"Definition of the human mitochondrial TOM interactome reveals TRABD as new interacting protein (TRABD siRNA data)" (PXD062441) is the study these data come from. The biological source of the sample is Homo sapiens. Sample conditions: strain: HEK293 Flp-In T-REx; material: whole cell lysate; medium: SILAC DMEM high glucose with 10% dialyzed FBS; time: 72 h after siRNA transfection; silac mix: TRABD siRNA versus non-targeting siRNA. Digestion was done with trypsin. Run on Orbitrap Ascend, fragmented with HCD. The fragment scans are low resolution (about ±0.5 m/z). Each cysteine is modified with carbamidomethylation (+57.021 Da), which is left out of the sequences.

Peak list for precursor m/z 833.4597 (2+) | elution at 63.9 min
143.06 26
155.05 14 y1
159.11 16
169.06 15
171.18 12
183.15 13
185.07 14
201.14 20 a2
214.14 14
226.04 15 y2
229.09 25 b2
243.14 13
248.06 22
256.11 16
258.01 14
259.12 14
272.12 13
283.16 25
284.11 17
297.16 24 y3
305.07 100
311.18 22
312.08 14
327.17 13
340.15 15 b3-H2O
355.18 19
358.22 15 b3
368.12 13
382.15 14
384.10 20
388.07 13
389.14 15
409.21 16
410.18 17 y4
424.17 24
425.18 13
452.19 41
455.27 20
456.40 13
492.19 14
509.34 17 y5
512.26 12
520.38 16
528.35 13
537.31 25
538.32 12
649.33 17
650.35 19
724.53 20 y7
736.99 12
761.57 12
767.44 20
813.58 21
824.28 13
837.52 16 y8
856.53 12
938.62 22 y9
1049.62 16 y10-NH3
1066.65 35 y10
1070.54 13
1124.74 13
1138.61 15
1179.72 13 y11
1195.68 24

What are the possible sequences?
VEEEIQTLSQVLAAK[Label:13C(6)15N(2)] (0.99)

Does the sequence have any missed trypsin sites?
It has none.

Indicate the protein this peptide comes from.
Tumor protein D52 (TPD52, P55327), residues 86 to 100.

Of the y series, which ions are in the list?
y1, y2, y3, y4, y5, y7, y8, y9, y10 and y11.

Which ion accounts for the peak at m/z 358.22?
That peak, m/z 358.22, is b3: the first 3 residues (VEE), charge 1+.